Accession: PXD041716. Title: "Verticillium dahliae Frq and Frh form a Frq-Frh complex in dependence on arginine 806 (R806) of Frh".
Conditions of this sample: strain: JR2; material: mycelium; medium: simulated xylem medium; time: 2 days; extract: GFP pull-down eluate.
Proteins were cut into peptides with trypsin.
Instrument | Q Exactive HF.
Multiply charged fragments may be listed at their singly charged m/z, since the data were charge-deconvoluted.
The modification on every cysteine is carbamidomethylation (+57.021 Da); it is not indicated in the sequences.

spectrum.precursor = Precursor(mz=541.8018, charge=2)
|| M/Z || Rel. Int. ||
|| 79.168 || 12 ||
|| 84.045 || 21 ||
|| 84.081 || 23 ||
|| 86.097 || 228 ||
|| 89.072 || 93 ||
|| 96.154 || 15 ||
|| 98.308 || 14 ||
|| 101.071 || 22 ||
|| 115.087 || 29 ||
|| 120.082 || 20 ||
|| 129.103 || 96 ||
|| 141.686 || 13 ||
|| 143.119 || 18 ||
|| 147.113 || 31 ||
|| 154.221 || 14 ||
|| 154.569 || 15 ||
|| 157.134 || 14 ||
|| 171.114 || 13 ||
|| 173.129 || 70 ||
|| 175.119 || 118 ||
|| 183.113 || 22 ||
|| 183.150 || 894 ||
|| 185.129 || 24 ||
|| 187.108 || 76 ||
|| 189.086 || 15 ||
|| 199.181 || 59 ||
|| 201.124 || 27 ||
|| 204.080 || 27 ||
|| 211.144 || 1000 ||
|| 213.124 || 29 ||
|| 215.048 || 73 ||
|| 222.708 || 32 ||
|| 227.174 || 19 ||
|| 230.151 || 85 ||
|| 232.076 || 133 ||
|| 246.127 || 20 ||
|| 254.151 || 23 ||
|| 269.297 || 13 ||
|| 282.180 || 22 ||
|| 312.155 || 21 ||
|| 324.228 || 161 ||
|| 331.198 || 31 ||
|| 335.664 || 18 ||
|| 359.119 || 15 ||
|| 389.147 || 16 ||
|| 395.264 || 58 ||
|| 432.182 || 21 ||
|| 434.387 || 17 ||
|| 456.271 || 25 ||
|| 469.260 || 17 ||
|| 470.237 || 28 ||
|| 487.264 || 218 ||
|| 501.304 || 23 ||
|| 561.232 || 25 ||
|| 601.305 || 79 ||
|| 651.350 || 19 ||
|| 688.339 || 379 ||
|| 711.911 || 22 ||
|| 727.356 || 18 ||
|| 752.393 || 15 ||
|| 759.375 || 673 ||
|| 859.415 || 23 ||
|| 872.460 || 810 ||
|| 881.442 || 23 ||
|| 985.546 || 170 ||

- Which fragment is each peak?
  175.119 is y1 +R, 487.264 is y4 +PTN, 601.305 is y5 +N, 688.339 is y6 +S, 759.375 is y7 +A, 872.460 is y8 +I, 985.546 is y9 +L, 211.144 is b2 +PL, 324.228 is b3 +I, 395.264 is b4 +A, 470.237 is y4-NH3, 335.664 is y6-H2O^2, 183.150 is a2, 157.134 is IA-CO internal, 185.129 is IA internal, 199.181 is LI-CO internal, 227.174 is LI internal, 86.097 is Imm-L/I

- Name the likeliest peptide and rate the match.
  #1 PLIASNPTNR - 99%

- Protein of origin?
  NADP-dependent oxidoreductase domain-containing protein (VDGE_02572, A0A444RSR5), residues 2 to 11 (other genes whose proteins hold it: 1).

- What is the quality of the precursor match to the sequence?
  Expected m/z 541.8013; deviation +1.0 ppm.

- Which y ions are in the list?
  y1, y4, y5, y6, y7, y8 and y9.

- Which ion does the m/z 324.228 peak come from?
  m/z: 324.228 | Ion: b3 | Description: the first 3 residues (PLI), charge 1+